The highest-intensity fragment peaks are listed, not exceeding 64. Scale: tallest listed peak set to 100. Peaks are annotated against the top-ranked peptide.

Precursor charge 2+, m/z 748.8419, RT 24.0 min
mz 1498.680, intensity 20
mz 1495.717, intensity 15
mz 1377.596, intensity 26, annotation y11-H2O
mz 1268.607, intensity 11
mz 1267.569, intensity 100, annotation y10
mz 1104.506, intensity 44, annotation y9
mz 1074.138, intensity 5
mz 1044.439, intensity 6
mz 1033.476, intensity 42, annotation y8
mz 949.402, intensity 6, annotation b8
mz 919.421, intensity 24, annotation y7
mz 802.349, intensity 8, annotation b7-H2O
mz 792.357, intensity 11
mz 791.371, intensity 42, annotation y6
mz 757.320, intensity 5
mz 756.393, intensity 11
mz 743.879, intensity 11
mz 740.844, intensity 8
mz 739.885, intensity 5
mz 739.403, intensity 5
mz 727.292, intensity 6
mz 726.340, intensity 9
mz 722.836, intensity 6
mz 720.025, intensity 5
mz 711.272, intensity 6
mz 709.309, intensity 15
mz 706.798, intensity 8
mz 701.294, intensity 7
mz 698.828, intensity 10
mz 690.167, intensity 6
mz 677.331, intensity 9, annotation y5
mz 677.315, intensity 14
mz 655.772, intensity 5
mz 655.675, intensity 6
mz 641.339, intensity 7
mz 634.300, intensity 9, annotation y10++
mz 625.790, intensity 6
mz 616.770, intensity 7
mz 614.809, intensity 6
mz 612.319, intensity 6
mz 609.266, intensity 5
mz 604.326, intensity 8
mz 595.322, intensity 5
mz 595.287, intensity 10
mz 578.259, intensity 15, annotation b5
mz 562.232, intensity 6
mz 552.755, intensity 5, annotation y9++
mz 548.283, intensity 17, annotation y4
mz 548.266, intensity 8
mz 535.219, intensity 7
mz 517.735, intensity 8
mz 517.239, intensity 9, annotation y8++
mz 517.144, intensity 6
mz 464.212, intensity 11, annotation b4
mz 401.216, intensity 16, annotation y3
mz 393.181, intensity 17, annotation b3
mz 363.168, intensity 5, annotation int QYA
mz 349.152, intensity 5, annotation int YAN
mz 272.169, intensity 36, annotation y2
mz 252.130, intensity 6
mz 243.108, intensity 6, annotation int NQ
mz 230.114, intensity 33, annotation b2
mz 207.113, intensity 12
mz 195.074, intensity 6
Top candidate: TQYANQNEFEPR (prob. 99%)
Modified residues: none | Molecular formula: C64H93N19O23 | Calculated monoisotopic mass: 1495.6692 Da | Precursor mass error: +0.1 ppm | Cleavages seen: 9 of 11 | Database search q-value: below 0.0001 | From protein: TonB-dependent receptor (CCNA_01021, A0A0H3C6A4)

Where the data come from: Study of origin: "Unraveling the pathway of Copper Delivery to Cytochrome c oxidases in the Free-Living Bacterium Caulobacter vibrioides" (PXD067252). Sampled organism(s): Caulobacter vibrioides NA1000. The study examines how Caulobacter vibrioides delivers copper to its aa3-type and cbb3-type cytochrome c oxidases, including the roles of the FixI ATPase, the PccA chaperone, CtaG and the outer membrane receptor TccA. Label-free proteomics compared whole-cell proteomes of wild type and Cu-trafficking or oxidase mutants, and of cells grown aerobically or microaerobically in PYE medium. The sample: strain: NA1000; material: whole cells. The sample was digested using trypsin. Instrument = timsTOF Pro.